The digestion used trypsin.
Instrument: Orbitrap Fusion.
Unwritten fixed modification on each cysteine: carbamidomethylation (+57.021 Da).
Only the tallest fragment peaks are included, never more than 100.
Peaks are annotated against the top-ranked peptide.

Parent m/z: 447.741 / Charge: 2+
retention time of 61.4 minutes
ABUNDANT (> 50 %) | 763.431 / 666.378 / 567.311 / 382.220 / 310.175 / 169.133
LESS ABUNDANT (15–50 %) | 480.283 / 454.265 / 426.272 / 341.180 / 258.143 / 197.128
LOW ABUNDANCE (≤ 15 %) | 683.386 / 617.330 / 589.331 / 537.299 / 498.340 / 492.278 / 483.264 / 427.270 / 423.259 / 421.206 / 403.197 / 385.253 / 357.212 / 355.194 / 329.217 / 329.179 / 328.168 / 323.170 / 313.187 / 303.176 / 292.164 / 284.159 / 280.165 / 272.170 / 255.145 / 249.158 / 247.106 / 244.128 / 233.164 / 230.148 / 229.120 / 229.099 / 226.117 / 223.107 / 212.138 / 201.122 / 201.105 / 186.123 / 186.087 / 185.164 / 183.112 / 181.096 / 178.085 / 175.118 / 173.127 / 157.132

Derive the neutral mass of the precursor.
A neutral mass of 893.467 Da follows from (m/z − 1.00728) × 2.

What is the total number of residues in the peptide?
8 residues in total.

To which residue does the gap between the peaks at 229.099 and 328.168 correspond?
The spacing of 99.069 matches valine (V), whose residue mass is 99.068.

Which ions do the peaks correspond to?
310.18 [y2 +YK]; 423.26 [y3 +I]; 480.28 [y4 +G]; 567.31 [y5 +S]; 284.16 [y5^2]; 666.38 [y6 +V]; 763.43 [y7 +P]; 382.22 [y7^2]; 229.10 [b2 +MP]; 328.17 [b3 +V]; 292.16 [y2-H2O]; 201.11 [a2]; 169.13 [int(PV-CO)]; 197.13 [int(PV)]; 226.12 [int(VSG-H2O)]; 244.13 [int(VSG)]; 258.14 [int(SGI)]; 341.18 [int(PVSG)]; 357.21 [int(VSGI)]; 421.21 [int(SGIY)]; 454.27 [int(PVSGI)]; 617.33 [int(PVSGIY)]

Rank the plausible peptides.
MPVSGIYK
How sure: confident, 99%
Alternatives: n/a

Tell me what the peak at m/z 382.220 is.
mz=382.220; ion=y7^2; description=the last 7 residues (PVSGIYK), charge 2+

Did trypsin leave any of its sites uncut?
None present.

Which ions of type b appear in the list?
b2 and b3.